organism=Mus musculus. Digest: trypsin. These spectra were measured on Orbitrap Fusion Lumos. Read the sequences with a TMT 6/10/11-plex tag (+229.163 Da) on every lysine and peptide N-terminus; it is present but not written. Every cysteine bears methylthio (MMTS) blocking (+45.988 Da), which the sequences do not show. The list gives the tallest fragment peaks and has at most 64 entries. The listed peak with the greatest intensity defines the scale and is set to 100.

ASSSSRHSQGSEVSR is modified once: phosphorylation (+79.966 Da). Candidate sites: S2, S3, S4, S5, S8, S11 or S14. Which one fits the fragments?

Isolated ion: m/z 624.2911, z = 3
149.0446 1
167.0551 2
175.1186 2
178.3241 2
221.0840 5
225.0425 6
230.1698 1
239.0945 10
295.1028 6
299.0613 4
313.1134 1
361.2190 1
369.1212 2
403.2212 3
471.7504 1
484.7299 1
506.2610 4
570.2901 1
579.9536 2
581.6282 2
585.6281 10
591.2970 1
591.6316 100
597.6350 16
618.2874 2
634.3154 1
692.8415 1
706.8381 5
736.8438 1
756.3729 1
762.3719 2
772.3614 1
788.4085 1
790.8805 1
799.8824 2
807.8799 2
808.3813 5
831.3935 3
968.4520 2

The signal assigned to b6^2 at 403.2212 and b7^2 at 471.7504 is compatible with S8 and not with S5. There is a fit between y6 at 634.3154 and y7 at 762.3719 and S8, and none between y6 at 634.3154 and y7 at 762.3719 and S11. S8, not S4, is consistent with b6^2 at 403.2212 and b7^2 at 471.7504. Position of the modification: S8. Written out: ASSSSRHS[Phospho]QGSEVSR.

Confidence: almost certain
Ions assigned:
- 175.1186: y1 +R
- 361.2190: y3 +VS
- 634.3154: y6 +GSE
- 762.3719: y7 +Q
- 403.2212: b6^2
- 471.7504: b7^2 +H
- 831.3935: y8-H3PO4
- 968.4520: y9-H3PO4
- 484.7299: y9-H3PO4^2
- 736.8438: y14-H3PO4^2
- 788.4085: b6-NH3
- 506.2610: b8-H3PO4^2
- 570.2901: b9-H3PO4^2
- 706.8381: b12-H3PO4^2
- 756.3729: b13-H3PO4^2
- 799.8824: b14-H3PO4^2
- 591.6316: p-H3PO4^3
- 618.2874: p-H2O^3
- 230.1698: cleaved tag